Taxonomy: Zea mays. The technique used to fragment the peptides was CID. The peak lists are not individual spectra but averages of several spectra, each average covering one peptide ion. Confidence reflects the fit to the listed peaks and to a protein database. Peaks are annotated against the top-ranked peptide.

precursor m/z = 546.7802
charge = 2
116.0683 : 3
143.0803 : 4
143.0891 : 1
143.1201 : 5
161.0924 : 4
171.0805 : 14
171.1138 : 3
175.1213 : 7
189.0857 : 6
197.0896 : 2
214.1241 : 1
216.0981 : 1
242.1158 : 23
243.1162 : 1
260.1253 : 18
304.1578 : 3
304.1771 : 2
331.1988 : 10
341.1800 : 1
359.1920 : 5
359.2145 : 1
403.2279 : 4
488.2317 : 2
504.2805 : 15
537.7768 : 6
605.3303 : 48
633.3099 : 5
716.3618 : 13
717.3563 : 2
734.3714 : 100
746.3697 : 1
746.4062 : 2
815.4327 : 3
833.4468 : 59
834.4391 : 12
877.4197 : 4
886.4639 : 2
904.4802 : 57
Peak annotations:
| m/z | ion |
|---|---|
| 175.1213 | y1 |
| 304.1578 | y2 |
| 403.2279 | y3 |
| 504.2805 | y4 |
| 605.3303 | y5 |
| 734.3714 | y6 |
| 833.4468 | y7 |
| 904.4802 | y8 |
| 189.0857 | b2 |
| 260.1253 | b3 |
| 359.1920 | b4 |
| 488.2317 | b5 |
| 716.3618 | y6-H2O |
| 717.3563 | y6-NH3 |
| 815.4327 | y7-H2O |
| 886.4639 | y8-H2O |
| 171.0805 | b2-H2O |
| 242.1158 | b3-H2O |
| 341.1800 | b4-H2O |
| 161.0924 | a2 |
| 331.1988 | a4 |
| 537.7768 | precursor-H2O²⁺ |
| 143.1201 | int. AV-CO |
| 171.1138 | int. AV |
| 243.1162 | b3-H2O M+1 |
| 834.4391 | y7 M+1 |
Shortlist:
- STAVETTVER [0.99]
Chemical formula: C44H77N13O19 | Monoisotopic mass: 1091.5459 Da | Order not shown by the fragments: S1-T2